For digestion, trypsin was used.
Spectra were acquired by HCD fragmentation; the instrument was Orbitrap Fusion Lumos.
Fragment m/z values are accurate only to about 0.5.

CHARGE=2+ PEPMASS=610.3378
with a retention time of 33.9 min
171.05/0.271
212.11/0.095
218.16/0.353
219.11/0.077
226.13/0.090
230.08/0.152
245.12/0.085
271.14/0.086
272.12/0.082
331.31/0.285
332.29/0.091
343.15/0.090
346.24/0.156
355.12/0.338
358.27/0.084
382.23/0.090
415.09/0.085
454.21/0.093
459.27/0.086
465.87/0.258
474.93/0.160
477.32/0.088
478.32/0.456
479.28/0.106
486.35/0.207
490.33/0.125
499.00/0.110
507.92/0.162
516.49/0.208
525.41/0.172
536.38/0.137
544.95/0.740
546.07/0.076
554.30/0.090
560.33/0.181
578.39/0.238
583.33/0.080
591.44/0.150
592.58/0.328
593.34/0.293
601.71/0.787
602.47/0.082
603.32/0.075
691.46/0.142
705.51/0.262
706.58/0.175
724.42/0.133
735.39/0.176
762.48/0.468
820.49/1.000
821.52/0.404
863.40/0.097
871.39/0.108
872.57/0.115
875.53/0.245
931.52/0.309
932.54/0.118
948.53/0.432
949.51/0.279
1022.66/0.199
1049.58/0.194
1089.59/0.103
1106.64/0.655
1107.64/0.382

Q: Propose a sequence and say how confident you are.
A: LGTQDNIFLAK - 99%

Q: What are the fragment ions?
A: y7 820.49, precursor-H2O²⁺ 601.71, y10 1106.64, y4 478.32, y8 948.53, y7 isotope 821.52, y10 isotope 1107.64, y2 218.16, y8-NH3 931.52, y3 331.31, y8 isotope 949.51, b2 171.05, y6 705.51, y9 1049.58, y9²⁺ 525.41, y8²⁺ 474.93, y5 591.44, b7-H2O 724.42, y8-NH3 isotope 932.54, b8-H2O 871.39, y4 isotope 479.28, y10-NH3 1089.59, b4-H2O 382.23

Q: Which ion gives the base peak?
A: m/z 820.49 is identified as y7, representing the last 7 residues (DNIFLAK), charge 1+.